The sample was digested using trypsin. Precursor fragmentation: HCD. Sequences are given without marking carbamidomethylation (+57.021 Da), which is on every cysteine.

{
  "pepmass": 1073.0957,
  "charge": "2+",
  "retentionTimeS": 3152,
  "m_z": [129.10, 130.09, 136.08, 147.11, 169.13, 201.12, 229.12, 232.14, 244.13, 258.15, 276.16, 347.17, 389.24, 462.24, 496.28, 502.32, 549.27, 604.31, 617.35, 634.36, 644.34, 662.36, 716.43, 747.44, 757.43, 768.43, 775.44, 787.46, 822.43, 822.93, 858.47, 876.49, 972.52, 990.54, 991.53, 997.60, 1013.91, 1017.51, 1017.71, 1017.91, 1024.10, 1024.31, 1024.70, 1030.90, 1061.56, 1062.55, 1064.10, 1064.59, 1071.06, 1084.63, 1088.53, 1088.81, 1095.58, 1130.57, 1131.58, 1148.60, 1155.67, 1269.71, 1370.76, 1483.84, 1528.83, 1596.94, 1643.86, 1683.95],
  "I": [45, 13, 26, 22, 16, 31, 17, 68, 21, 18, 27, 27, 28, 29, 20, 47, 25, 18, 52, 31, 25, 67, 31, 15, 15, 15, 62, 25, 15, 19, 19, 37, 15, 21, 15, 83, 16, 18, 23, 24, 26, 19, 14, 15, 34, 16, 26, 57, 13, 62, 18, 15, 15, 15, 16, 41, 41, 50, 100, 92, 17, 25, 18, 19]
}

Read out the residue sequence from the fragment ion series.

The neutral mass calculated from the precursor m/z 1073.0957 and charge 2+ is 2144.177 Da.

y series, C-terminal residue first, counted from water plus a proton (19.018):
y1 147.11: +128.09 = K
y2 276.16: +129.05 = E
y3 389.24: +113.08 = L/I
y4 502.32: +113.08 = L/I
y5 617.35: +115.03 = possibly D
y6 716.43: +99.08 = V
y7 787.46: +71.03 = A
y9 997.60: +210.14 = a gap that fits L/I + P (order open)
y10 1084.63: +87.03 = S
y11 1155.67: +71.04 = A
y12 1269.71: +114.04 = N
y13 1370.76: +101.05 = T
y14 1483.84: +113.08 = L/I
y15 1596.94: +113.10 = L/I
Spacing between the final y ion and MH+: 548.24 = a gap of unknown composition

For the b series, read from the N-terminus and start from a proton (1.007):
b2 244.13: +243.12 = a gap that fits D + K, or R + S (order open)
b4 462.24: +218.11 = a gap that fits A + F (order open)
b5 549.27: +87.03 = S
b6 662.36: +113.09 = L/I
b7 775.44: +113.08 = L/I
b8 876.49: +101.05 = T
b9 990.54: +114.05 = N
b11 1148.60: +158.06 = a gap that fits A + S, or G + T (order open)
b(n) 1528.83: +380.23 = a gap of unknown composition
b(n) 1643.86: +115.03 = possibly D

Putting the steps together: <243.12><218.11>SLLTNAS<210.14>AV<115.03>LLEK. This is not a full sequence. Read L as L or I.

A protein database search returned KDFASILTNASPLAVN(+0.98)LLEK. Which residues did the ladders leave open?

243.12: KD, 243.122 by calculation
218.11: FA, 218.106 by calculation
210.14: PL, 210.137 by calculation
115.03: N(+0.98), 115.027 by calculation
Whole peptide: calculated 2144.173 Da, measured 2144.177.

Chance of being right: 99%
Peak annotations:
129.10	y1-H2O+
130.09	y1-NH3+
147.11	y1+
201.12	internal SI
229.12	internal N(+0.98)L
244.13	b2+
258.15	y2-H2O+
276.16	y2+
389.24	y3+
462.24	b4+
496.28	internal PLAVN(+0.98)
502.32	y4+
549.27	b5+
617.35	y5+
634.36	a6+
644.34	b6-H2O+
662.36	b6+
716.43	y6+
757.43	b7-H2O+
775.44	b7+
787.46	y7+
822.43	b16++
822.93	b16++ isotope
858.47	b8-H2O+
876.49	b8+
972.52	b9-H2O+
990.54	b9+
991.53	b19-NH3++
997.60	y9+
1061.56	b10+
1064.10	precursor-H2O++
1064.59	precursor-NH3++
1084.63	y10+
1130.57	b11-H2O+
1131.58	b11-NH3+
1148.60	b11+
1155.67	y11+
1269.71	y12+
1370.76	y13+
1483.84	y14+
1528.83	b15+
1596.94	y15+
1643.86	b16+
1683.95	y16+